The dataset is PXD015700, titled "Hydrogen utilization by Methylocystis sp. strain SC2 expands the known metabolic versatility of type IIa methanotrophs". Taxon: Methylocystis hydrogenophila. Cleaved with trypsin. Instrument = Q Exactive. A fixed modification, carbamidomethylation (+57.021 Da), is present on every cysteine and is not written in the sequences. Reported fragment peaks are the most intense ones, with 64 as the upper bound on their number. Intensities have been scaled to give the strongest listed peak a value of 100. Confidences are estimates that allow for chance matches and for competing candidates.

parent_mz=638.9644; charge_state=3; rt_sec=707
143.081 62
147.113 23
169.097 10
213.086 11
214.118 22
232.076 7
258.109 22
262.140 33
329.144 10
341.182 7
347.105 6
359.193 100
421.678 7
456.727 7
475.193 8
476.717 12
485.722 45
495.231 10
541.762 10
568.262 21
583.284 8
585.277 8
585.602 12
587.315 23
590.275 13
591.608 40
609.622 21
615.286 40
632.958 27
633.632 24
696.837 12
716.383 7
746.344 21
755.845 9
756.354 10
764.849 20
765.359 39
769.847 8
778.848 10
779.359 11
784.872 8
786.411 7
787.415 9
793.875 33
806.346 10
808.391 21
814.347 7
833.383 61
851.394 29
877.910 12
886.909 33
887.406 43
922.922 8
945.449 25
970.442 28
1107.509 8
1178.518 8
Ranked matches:
1) AAADGHTIAHHSYSHPDK (confident, 99%)
Modifications: none; Elemental formula: C82H119N27O27; Mass error: -2.9 ppm; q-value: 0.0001; Neutral mass: 1913.871 Da
Matched peaks: b2 = 143.081 | y1 = 147.113 | int. PD = 213.086 | b3 = 214.118 | int. AAD = 258.109 | y2 = 262.140 | b4 = 329.144 | y3-H2O = 341.182 | y3 = 359.193 | int. HSYS = 475.193 | y8-H2O++ = 476.717 | y8++ = 485.722 | b11++ = 541.762 | y5 = 583.284 | b12++ = 585.277 | y16+++ = 591.608 | y17+++ = 615.286 | precursor-H2O+++ = 632.958 | y12++ = 696.837 | y6 = 746.344 | y13-H2O++ = 756.354 | y13++ = 765.359 | b15-H2O++ = 769.847 | b15++ = 778.848 | y14-H2O++ = 784.872 | y14++ = 793.875 | b9 = 808.391 | y7 = 833.383 | y15++ = 851.394 | y16-H2O++ = 877.910 | y16++ = 886.909 | y16++ 13C = 887.406 | b10 = 945.449 | y8 = 970.442 | y9 = 1107.509 | y10 = 1178.518